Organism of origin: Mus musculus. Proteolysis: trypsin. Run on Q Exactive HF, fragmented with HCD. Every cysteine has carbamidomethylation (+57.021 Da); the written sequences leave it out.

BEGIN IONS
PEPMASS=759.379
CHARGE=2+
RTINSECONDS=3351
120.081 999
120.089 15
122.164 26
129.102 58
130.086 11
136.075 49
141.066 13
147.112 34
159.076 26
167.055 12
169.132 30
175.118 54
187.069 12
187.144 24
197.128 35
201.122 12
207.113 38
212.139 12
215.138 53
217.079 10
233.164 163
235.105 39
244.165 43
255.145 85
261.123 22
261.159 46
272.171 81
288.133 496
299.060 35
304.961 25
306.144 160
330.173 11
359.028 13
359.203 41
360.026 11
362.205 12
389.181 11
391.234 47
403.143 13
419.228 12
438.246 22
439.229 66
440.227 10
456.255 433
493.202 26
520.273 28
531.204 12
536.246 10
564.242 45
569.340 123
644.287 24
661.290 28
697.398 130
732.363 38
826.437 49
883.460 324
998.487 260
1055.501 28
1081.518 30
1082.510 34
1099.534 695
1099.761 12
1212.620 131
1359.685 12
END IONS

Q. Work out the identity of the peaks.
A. y1 +R = 175.12; y2 +P = 272.17; y3 +S = 359.20; y4 +P = 456.26; y5 +L = 569.34; y6 +Q = 697.40; y7 +E = 826.44; y8 +G = 883.46; y9 +D = 998.49; y10 +T = 1099.53; y11 +I = 1212.62; y12 +F = 1359.69; b2 +AS = 159.08; b3 +F = 306.14; b4 +I = 419.23; b5 +T = 520.27; y2-NH3 = 255.15; y4-H2O = 438.25; y4-NH3 = 439.23; y10-H2O = 1081.52; y10-NH3 = 1082.51; b2-H2O = 141.07; b3-H2O = 288.13; a4 = 391.23; int(GE) = 187.07; int(IT-CO) = 187.14; int(IT-H2O) = 197.13; int(SF-CO) = 207.11; int(IT) = 215.14; int(TD) = 217.08; int(FI-CO) = 233.16; int(SF) = 235.11; int(FI) = 261.16; int(FIT) = 362.21; int(TDGE) = 403.14; imm(F) = 120.08

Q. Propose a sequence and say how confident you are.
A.
* ASFITDGEQLPSPR (prob. 0.99)

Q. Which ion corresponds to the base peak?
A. At m/z 120.081: imm(F), corresponding to the immonium ion of phenylalanine.